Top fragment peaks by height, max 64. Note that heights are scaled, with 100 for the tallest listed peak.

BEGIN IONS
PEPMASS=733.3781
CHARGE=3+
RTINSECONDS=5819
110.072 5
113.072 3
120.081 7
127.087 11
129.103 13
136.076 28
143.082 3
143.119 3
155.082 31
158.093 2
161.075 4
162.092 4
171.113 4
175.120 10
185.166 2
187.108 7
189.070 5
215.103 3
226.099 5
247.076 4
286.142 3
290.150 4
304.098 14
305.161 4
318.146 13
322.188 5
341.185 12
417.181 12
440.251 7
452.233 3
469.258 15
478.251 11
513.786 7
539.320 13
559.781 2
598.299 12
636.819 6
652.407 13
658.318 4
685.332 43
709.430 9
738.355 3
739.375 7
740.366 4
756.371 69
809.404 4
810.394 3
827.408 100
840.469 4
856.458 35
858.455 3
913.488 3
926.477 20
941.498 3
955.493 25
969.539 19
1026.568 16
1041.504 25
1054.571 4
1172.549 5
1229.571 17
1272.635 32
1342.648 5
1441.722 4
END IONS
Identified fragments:
827.408  y7
756.371  y6
685.332  y5
856.458  b8
1272.635  b12
155.082  b2
136.076  imm. Y
1041.504  y9
926.477  y8
969.539  b9
1229.571  y11
1026.568  b10
469.258  y3
304.098  internal GMD
652.407  internal PDKVVI
539.320  internal PDKVV
318.146  b3
598.299  y4
341.185  internal PDK
417.181  internal IGMD
127.087  a2
175.120  y1
440.251  internal PDKV
120.081  imm. F
739.375  b7-H2O
187.108  internal DV-CO
513.786  b10++
636.819  b12++
189.070  internal GM
322.188  y2
1342.648  y12
1172.549  y10
658.318  b6
305.161  y2-NH3
171.113  internal IG
161.075  internal GM-CO
809.404  y7-H2O
247.076  internal MD
290.150  a3
740.366  b7-NH3
1441.722  y13
738.355  y6-H2O
215.103  internal DV
143.119  internal IG-CO
143.082  internal AA
286.142  internal DVA
452.233  y3-NH3
158.093  y1-NH3
Top hit: [Delta:H(2)C(2)]-AGYPDKVVIGMDVAASEFFR
Certainty: 0.85
Alternatives: something else [0.15]
Mods: an acetaldehyde adduct on the N-terminus
Error: +11.2 ppm
Matched intensity: 87%
Backbone bonds with an ion: 16 of 19
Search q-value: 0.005
Protein's organism: Pogona vitticeps
Observed mass: 2197.112 Da
Order not shown by the fragments: A1-G2, P4-K6

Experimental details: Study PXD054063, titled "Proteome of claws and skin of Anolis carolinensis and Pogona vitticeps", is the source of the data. The study's record names Anolis carolinensis and Pogona vitticeps. Conditions of this sample: material: back skin. Cleaved with trypsin. MS/MS on Orbitrap Exploris 480, fragmentation by HCD.